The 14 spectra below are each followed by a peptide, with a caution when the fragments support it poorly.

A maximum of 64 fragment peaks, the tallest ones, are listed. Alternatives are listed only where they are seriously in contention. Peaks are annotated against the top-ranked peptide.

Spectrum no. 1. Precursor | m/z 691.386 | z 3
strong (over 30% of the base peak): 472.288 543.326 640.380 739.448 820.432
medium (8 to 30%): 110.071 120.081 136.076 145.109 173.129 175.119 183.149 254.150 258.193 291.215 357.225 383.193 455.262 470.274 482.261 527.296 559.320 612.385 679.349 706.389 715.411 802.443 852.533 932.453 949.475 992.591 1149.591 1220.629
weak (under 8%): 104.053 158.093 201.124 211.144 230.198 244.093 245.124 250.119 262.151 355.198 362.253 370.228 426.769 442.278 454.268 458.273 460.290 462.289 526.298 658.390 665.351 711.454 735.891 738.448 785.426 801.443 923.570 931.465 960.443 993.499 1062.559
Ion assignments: none
Suggested sequence: no peptide assigned

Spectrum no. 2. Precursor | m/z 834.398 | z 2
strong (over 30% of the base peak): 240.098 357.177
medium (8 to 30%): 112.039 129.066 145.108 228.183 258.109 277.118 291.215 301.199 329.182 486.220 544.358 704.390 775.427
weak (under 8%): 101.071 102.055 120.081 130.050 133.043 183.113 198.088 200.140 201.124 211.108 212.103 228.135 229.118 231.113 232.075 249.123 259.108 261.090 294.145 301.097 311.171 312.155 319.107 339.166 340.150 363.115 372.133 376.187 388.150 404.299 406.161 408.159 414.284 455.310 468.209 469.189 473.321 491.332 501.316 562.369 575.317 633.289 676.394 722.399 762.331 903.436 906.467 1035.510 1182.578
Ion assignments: none
Suggested sequence: unknown

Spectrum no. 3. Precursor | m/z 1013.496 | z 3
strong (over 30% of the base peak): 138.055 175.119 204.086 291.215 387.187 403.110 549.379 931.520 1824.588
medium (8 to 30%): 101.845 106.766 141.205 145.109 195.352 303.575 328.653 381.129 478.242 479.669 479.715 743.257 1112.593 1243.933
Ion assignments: none
Suggested sequence: none found

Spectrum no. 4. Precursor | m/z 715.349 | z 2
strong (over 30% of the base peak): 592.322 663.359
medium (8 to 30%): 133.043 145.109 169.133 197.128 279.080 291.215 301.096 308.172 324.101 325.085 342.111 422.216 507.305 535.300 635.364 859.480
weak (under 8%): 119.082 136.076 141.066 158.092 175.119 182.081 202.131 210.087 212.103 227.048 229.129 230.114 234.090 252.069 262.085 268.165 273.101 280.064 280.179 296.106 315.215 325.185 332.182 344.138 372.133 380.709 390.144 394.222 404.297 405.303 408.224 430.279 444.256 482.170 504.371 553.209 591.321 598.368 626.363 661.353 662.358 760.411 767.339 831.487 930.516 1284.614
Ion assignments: none
Suggested sequence: unknown

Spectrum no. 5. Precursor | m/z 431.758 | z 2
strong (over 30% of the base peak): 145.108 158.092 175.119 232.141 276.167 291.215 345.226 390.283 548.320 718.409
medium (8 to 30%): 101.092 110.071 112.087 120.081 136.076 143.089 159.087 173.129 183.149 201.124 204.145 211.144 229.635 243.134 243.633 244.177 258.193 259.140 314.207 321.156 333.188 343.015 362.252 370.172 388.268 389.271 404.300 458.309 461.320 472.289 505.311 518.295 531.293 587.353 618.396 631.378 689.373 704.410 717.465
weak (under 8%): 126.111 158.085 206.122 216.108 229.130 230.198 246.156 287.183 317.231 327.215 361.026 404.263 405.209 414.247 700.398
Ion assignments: none
Suggested sequence: unidentified

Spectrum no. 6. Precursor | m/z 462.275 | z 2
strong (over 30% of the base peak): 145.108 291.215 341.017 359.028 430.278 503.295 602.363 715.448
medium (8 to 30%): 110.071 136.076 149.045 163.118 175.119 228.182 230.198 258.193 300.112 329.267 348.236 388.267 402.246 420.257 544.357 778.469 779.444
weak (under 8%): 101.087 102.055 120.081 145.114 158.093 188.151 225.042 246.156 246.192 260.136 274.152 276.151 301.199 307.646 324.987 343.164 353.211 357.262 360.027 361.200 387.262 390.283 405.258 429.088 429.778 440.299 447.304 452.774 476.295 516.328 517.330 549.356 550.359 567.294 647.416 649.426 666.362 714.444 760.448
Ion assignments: none
Suggested sequence: unassigned

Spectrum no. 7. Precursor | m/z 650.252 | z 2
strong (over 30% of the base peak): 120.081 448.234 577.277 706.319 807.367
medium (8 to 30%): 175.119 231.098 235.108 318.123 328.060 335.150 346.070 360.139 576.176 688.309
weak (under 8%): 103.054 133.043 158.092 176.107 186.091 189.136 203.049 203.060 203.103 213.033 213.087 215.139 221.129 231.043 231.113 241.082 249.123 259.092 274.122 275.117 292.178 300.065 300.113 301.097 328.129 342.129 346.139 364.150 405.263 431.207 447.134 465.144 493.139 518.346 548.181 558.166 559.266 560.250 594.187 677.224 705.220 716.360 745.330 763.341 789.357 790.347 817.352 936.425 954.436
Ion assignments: none
Suggested sequence: no confident match

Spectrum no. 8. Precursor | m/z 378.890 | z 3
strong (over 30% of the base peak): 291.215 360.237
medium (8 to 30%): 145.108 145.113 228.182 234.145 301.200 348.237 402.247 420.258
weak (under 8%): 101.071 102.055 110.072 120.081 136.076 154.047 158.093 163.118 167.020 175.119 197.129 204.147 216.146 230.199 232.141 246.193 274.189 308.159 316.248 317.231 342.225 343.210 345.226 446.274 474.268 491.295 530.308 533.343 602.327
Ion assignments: none
Suggested sequence: unidentified

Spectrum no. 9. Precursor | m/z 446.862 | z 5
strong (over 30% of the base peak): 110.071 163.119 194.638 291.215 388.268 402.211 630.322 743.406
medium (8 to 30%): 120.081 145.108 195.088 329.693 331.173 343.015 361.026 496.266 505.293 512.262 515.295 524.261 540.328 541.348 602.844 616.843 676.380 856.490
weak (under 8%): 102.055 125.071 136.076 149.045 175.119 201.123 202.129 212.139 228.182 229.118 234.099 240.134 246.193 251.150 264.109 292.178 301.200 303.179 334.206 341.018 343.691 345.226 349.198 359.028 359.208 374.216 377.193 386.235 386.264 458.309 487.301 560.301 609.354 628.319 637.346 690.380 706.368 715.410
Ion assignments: none
Suggested sequence: unassigned

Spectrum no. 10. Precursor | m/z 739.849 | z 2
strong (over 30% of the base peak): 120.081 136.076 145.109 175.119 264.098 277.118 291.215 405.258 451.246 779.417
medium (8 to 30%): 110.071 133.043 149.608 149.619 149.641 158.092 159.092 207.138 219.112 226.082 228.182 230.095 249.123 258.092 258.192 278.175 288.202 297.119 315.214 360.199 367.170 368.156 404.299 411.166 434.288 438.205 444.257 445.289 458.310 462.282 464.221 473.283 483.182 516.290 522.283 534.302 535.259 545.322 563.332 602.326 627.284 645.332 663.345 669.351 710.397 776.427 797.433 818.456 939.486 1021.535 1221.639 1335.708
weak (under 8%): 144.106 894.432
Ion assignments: none
Suggested sequence: no reliable match

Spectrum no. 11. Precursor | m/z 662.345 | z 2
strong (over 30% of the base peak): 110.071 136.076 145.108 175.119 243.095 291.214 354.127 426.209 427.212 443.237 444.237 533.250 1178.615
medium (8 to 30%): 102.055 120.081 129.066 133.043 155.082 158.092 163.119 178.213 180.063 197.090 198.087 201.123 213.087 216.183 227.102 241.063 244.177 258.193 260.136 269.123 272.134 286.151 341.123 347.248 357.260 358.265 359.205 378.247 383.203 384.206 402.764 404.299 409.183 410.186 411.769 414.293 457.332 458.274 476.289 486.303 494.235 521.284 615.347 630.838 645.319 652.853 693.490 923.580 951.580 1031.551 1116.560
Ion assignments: none
Suggested sequence: no peptide assigned

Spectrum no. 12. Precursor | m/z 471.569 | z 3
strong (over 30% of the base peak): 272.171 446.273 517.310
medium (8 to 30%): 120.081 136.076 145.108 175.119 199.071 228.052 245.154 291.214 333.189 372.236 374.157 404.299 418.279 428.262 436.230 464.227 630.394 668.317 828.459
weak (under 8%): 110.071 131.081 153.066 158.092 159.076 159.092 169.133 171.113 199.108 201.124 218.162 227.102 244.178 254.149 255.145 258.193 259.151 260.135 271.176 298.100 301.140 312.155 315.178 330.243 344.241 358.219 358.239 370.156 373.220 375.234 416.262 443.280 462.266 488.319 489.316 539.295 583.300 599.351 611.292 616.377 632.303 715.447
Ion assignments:
272.171  y2
175.119  y1
120.081  imm. F
145.108  cleaved tag
436.230  a3
668.317  b5
464.227  b3
260.135  b1
611.292  b4
583.300  a4
158.092  y1-NH3
255.145  y2-NH3
632.303  y6
Suggested sequence: [+144.1021]-DGFFGLSASDPR
Assignment confidence: 0.80
Competing matches: another sequence or form (confidence 0.20)

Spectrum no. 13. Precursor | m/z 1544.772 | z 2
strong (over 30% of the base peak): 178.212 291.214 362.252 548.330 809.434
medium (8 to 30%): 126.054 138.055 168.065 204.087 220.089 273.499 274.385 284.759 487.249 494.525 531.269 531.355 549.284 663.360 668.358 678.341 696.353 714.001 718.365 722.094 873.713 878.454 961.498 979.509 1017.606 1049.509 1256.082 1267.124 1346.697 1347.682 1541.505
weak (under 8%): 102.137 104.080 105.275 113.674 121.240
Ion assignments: none
Suggested sequence: none found

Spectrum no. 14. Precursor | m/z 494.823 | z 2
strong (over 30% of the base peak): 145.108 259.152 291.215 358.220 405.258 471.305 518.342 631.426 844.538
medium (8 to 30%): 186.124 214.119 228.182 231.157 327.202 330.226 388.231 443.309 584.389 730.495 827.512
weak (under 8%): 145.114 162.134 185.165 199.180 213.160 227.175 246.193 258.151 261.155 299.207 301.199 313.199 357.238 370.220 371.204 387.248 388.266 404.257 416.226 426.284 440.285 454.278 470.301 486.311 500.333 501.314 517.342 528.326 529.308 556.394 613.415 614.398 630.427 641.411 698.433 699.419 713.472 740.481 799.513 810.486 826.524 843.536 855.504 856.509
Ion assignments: none
Suggested sequence: no reliable match

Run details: The material is from Mus musculus. Experimental condition: material: sperm; itraq mix: Cmtm4 knockout and wild type. Peptides were produced with trypsin as the protease. The experiment used Q Exactive as its mass spectrometer.